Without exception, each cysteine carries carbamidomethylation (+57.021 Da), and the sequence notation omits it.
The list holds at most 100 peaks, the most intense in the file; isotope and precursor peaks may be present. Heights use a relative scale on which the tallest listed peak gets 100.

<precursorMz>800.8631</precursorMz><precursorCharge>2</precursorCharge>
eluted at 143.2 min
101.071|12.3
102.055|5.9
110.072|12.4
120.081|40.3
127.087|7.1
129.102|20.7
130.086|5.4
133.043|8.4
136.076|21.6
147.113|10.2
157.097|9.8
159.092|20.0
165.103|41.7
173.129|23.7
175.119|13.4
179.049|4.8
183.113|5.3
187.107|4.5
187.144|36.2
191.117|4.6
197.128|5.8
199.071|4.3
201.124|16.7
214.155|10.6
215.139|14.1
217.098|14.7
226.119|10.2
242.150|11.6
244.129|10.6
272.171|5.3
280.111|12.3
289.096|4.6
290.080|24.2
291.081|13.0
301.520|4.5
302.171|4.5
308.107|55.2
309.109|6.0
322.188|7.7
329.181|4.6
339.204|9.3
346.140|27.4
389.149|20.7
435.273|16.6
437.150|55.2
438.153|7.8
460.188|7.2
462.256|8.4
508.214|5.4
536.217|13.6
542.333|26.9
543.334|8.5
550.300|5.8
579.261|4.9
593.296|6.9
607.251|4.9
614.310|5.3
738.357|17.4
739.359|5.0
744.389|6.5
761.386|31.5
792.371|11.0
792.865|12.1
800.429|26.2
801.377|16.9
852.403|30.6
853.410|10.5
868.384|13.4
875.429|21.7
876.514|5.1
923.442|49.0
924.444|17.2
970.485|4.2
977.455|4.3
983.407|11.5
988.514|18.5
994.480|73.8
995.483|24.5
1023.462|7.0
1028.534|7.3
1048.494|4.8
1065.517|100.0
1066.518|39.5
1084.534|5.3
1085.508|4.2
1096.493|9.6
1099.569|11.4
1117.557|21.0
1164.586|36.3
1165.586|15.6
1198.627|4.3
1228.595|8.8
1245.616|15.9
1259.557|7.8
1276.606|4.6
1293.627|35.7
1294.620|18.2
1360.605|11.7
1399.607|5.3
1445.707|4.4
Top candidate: FCEVAAANGMDIFR, probability 99%
Calculated mass: 1599.7174 Da; Mass error: -3.6 ppm; Matched intensity: 51%; Bond coverage: 11 of 13; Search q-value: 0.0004; Measured neutral mass: 1599.712 Da; Residues the ladder does not order: F1-C2, G9-M10
Peaks accounted for: y1 = 175.119; y2 = 322.188; y3 = 435.273; y4 = 550.300; y6 = 738.357; y7 = 852.403; y8 = 923.442; y9 = 994.480; y10 = 1065.517; y11 = 1164.586; y12 = 1293.627; b2 = 308.107; b3 = 437.150; b4 = 536.217; b5 = 607.251; y9-NH3 = 977.455; y10-NH3 = 1048.494; y12-NH3 = 1276.606; a2 = 280.111; a5 = 579.261; internal VAA = 242.150; internal CE = 290.080; internal CEV = 389.149; internal CEVA = 460.188; Imm-E = 102.055; Imm-F = 120.081; Imm-C(cam) = 133.043; b2+i = 309.109; b3+i = 438.153; y6+i = 739.359; y7+i = 853.410; y8+i = 924.444; y9+i = 995.483; y10+i = 1066.518; y11+i = 1165.586; y12+i = 1294.620

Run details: Conditions of this sample: organism: Gallus gallus; fraction: high-pH fraction 7. The sample was digested using trypsin. Acquired on Q Exactive with HCD.